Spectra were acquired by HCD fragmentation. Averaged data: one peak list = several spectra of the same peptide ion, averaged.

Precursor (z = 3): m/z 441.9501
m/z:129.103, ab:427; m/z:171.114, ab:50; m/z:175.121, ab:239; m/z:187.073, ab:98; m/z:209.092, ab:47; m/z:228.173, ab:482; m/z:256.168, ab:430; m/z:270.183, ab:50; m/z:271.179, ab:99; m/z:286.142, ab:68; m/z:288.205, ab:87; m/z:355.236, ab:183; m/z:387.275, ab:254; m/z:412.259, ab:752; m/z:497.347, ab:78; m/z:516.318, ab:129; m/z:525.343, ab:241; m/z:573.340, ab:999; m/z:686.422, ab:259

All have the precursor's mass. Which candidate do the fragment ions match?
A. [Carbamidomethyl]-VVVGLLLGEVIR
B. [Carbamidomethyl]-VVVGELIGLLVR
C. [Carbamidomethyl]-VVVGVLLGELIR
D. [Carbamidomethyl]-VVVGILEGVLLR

A

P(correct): 99%
Marked peaks: 129.10 -> a1 | 171.11 -> int GL | 175.12 -> y1 | 187.07 -> int GE | 228.17 -> a2 | 256.17 -> b2 | 270.18 -> int VGL | 271.18 -> y2-17 | 286.14 -> int GEV | 288.21 -> y2 | 355.24 -> b3 | 387.28 -> y3 | 412.26 -> b4 | 497.35 -> a5 | 516.32 -> y4 | 525.34 -> b5 | 573.34 -> y5 | 686.42 -> y6